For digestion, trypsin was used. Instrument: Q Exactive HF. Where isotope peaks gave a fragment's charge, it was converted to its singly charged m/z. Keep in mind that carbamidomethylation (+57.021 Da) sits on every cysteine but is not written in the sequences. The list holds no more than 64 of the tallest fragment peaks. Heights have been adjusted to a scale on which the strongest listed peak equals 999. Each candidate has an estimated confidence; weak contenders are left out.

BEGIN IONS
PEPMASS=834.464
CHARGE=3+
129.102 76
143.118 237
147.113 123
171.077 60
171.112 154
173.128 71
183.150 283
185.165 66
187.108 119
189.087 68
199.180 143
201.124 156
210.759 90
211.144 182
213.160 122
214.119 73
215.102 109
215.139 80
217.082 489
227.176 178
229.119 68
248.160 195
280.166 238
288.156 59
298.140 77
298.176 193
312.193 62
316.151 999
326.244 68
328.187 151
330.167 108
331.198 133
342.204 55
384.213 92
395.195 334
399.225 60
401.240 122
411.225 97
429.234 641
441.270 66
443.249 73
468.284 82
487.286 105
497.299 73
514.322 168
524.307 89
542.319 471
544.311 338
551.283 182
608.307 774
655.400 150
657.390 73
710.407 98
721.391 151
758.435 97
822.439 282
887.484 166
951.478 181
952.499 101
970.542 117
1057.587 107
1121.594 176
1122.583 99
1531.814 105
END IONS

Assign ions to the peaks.
147.113 [y1 +K]; 248.160 [y2 +T]; 395.195 [y3 +M[Oxidation]]; 551.283 [y5 +GV]; 608.307 [y6 +G]; 721.391 [y7 +L]; 822.439 [y8 +T]; 951.478 [y9 +E]; 1121.594 [y11 +GI]; 217.082 [b2 +TD]; 316.151 [b3 +V]; 429.234 [b4 +L]; 542.319 [b5 +L]; 655.400 [b6 +L]; 970.542 [b9 +DVT]; 129.102 [y1-H2O]; 331.198 [y3-CH4SO]; 487.286 [y5-CH4SO]; 544.311 [y6-CH4SO]; 657.390 [y7-CH4SO]; 887.484 [y9-CH4SO]; 1057.587 [y11-CH4SO]; 298.140 [b3-H2O]; 411.225 [b4-H2O]; 524.307 [b5-H2O]; 189.087 [a2]; 288.156 [a3]; 401.240 [a4]; 514.322 [a5]; 143.118 [int. LG-CO]; 171.112 [int. LG]; 173.128 [int. VT-CO]; 183.150 [int. PL-CO]; 185.165 [int. VL-CO]; 187.108 [int. DV-CO]; 199.180 [int. LL-CO]; 201.124 [int. VT]; 211.144 [int. PL]; 213.160 [int. VL]; 214.119 [int. GGV]; 215.102 [int. DV]; 215.139 [int. TL]; 227.176 [int. LL]; 229.119 [int. LD]; 280.166 [int. VTP-H2O]; 298.176 [int. VTP]; 312.193 [int. TPL]; 326.244 [int. VLL]; 328.187 [int. DVL]; 342.204 [int. LLD]; 399.225 [int. TPLS]; 441.270 [int. DVLL]; 468.284 [int. PLSLG]

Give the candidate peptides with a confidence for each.
#1 TDVLLLDVTPLSLGIETLGGVM[Oxidation]TK 0.99

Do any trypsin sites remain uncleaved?
There are none.

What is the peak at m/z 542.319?
m/z 542.319 corresponds to b5, i.e. the first 5 residues (TDVLL), charge 1+.

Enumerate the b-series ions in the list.
b2, b3, b4, b5, b6 and b9.

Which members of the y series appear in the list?
y1, y2, y3, y5, y6, y7, y8, y9 and y11.